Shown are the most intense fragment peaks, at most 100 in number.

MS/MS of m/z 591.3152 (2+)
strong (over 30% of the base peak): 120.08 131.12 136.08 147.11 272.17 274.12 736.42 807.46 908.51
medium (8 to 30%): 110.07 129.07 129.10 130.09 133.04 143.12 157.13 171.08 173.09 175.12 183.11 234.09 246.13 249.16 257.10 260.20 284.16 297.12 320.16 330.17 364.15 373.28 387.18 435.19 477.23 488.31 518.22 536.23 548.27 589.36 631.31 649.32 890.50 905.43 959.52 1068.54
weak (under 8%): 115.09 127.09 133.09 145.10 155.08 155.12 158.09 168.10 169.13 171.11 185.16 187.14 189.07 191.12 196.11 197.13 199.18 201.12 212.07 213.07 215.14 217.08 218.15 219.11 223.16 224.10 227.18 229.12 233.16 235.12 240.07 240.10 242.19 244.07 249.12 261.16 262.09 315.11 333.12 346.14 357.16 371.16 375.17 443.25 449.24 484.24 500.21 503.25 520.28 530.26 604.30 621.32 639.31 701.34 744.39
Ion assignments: 147.11 [y1 +K]; 260.20 [y2 +L]; 373.28 [y3 +L]; 488.31 [y4 +D]; 589.36 [y5 +T]; 736.42 [y6 +F]; 807.46 [y7 +A]; 908.51 [y8 +T]; 1068.54 [y9 +C(+57.02)]; 274.12 [b2 +LC(+57.02)]; 375.17 [b3 +T]; 129.10 [y1-H2O]; 130.09 [y1-NH3]; 242.19 [y2-H2O]; 890.50 [y8-H2O]; 357.16 [b3-H2O]; 246.13 [a2]; 315.11 [internal C(+57.02)TA-H2O]; 320.16 [internal TAF]; 330.17 [internal TDL]; 333.12 [internal C(+57.02)TA]; 346.14 [internal FTD-H2O]; 364.15 [internal FTD]; 435.19 [internal AFTD]; 443.25 [internal TDLL]; 477.23 [internal FTDL]; 120.08 [imm(F)]; 133.04 [imm(C(cam))]
Candidate sequences:
- LC(+57.02)TAFTDLLK | secure
Chemical formula: C53H88N12O16S
Calculated mass: 1180.6162 Da
Precursor mass error: -0.3 ppm
Share of listed intensity explained: 42%
Backbone bonds with an ion: 9 of 9
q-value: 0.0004
Residues whose order the peaks leave open: none

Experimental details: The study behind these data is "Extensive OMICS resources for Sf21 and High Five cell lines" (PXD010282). Species listed for the study: Spodoptera frugiperda and Trichoplusia ni. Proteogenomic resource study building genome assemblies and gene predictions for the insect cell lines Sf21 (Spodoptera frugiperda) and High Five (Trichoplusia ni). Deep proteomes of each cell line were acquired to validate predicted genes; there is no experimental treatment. Recorded for this sample: strain: Sf21; material: cells; extract: tryptic peptides, high pH reversed-phase prefractionated; method: MaxQuant Andromeda peak list, HCD FTMS. Proteolytic enzyme: trypsin. These are deconvoluted peaks, so an ion of higher charge, the precursor included, can appear at its 1+ m/z.